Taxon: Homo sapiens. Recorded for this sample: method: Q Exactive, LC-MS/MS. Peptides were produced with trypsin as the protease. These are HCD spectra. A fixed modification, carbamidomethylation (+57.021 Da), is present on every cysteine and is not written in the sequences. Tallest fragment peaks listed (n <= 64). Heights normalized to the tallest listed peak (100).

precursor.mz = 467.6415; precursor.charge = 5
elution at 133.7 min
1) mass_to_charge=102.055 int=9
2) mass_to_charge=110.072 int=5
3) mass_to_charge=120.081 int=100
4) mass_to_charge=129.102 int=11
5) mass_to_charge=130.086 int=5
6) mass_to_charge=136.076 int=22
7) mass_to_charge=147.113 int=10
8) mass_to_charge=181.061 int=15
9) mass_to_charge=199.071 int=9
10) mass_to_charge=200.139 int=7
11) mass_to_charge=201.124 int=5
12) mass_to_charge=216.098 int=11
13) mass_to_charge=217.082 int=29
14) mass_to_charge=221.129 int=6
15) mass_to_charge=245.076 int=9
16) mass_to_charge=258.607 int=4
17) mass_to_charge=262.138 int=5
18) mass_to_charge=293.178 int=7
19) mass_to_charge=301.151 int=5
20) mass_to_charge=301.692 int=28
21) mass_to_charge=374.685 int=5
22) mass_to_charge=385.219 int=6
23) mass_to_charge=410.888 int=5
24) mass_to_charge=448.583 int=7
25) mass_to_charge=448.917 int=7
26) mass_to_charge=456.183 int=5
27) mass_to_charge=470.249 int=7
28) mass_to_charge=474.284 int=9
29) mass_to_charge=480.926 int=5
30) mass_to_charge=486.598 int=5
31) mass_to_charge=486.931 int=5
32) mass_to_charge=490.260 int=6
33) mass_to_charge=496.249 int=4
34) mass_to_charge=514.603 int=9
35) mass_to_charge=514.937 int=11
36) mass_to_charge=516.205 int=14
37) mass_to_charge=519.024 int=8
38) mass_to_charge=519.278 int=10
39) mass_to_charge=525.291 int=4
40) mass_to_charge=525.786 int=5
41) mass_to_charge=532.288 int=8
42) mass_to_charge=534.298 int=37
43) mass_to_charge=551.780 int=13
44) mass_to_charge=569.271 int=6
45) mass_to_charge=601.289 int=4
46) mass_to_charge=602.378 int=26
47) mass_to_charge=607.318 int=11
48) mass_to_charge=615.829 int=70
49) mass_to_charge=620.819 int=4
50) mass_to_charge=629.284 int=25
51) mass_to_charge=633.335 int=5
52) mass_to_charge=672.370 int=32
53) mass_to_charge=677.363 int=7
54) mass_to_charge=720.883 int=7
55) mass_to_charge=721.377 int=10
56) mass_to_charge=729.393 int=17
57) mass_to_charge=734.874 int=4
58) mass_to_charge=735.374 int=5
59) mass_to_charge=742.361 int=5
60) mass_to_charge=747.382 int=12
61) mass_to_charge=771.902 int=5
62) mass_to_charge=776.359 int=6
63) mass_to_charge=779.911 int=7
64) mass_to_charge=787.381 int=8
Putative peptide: DEDRIFTNLYGRHDWRLK - near certain
Modifications: none | Formula: C104H156N32O30 | Calculated mass: 2333.1665 Da | Precursor error: +2.0 ppm | Matched intensity: 72% | Bond coverage: 10 of 17 | Protein match: NADH dehydrogenase [ubiquinone] flavoprotein 1, mitochondrial (NDUFV1, P49821) | Protein positions: 37-54 | Organism: Homo sapiens | Observed mass: 2333.171 Da
Annotated peaks: 147.113 [y1], 602.378 [y4], 301.692 [y4++], 534.298 [y8++], 615.829 [y9++], 410.888 [y9+++], 672.370 [y10++], 448.583 [y10+++], 729.393 [y11++], 486.598 [y11+++], 779.911 [y12++], 245.076 [b2], 516.205 [b4], 258.607 [b4++], 629.284 [b5], 776.359 [b6], 129.102 [y1-H2O], 130.086 [y1-NH3], 200.139 [y3-NH3++], 293.178 [y4-NH3++], 525.291 [y8-H2O++], 525.786 [y8-NH3++], 607.318 [y9-NH3++], 720.883 [y11-NH3++], 217.082 [a2], 216.098 [internal TN], 385.219 [internal DRI], 532.288 [internal DRIF], 102.055 [imm E], 110.072 [imm H], 120.081 [imm F], 136.076 [imm Y], 448.917 [y10+++ isotope], 486.931 [y11+++ isotope]